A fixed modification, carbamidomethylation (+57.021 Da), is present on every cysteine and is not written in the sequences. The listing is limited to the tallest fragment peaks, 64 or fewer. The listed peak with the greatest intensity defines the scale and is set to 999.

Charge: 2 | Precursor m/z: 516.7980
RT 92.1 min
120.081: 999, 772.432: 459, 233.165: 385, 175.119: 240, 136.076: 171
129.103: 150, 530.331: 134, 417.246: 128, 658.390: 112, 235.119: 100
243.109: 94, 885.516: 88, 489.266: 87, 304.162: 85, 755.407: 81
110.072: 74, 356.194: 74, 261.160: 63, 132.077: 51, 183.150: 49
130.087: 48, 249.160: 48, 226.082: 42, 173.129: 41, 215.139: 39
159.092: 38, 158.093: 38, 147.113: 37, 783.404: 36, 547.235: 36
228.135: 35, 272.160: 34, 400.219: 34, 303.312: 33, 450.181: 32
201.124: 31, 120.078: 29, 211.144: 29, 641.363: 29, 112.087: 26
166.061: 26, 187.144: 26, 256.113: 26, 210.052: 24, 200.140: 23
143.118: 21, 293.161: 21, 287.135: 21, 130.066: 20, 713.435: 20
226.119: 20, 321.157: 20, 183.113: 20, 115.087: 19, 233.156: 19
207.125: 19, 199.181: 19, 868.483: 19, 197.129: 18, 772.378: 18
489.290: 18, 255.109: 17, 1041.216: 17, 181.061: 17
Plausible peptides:
  FLNQLLER, probability 0.99
PTMs: none; Monoisotopic mass: 1031.5764 Da; Explained intensity: 66%; Protein: Rho guanine nucleotide exchange factor 2 (Arhgef2, Q60875); Protein positions: 294-301; Protein's organism: Mus musculus; Precursor neutral mass: 1031.581 Da; Residues the ladder does not order: none
Assigned peaks: y1 at 175.119, y2 at 304.162, y3 at 417.246, y4 at 530.331, y5 at 658.390, y6 at 772.432, y7 at 885.516, b2 at 261.160, y1-NH3 at 158.093, y2-NH3 at 287.135, y3-NH3 at 400.219, y5-NH3 at 641.363, y6-NH3 at 755.407, y7-NH3 at 868.483, a2 at 233.165, internal LN-CO at 200.140, internal LN at 228.135, internal NQ at 243.109, internal LNQ at 356.194, immonium R-NH3 at 112.087, immonium F at 120.081

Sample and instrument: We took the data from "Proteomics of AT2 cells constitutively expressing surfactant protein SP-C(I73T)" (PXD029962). Source organism: Mus musculus. Recorded for this sample: strain: C57BL/6J; material: isolated lung alveolar type 2 cells; genotype: Sftpc I73T knock-in (I73T/CreERT). Proteins were proteolysed with trypsin. Mass spectrometer: Q Exactive HF. Fragmentation method: HCD.